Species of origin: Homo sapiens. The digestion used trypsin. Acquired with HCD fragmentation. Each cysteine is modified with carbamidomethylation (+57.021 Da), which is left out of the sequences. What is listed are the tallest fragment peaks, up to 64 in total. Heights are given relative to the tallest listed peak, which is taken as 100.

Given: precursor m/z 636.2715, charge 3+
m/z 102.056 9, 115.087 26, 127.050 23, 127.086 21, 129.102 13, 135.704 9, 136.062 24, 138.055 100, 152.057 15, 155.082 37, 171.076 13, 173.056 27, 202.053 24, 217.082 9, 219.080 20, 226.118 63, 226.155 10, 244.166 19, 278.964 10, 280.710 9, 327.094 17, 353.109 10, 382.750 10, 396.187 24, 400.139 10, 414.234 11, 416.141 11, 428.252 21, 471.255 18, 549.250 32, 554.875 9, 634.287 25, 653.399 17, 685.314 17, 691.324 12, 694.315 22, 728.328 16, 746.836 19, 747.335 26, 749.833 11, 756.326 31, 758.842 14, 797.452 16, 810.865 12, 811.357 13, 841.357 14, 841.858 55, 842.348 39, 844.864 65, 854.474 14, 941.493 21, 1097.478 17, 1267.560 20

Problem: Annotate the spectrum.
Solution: y2 +PK 244.166 | y4 +PS 428.252 | y6 +PK 653.399 | y8 +GS 797.452 | y9 +G 854.474 | y10^2+ +S 471.255 | y14^2+ 694.315 | y15^2+ +E 758.842 | y17^2+ +GD 844.864 | b2 +AM[Oxidation] 219.080 | y1-H2O 129.102 | y2-H2O 226.155 | y14-H2O^2+ 685.314 | y15-H2O^2+ 749.833 | b2-CH4SO 155.082 | imm. E 102.056

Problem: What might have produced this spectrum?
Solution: AM[Oxidation]GDEDSDESGGSPKPSPK, high

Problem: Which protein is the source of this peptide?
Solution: Disks large-associated protein 4 (DLGAP4, Q9Y2H0), residues 372 to 390.

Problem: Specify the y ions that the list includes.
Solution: y2, y4, y6, y8, y9, y10, y14, y15 and y17.

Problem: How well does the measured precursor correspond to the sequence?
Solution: The m/z should be 636.2705 in theory, so the error is +1.5 ppm.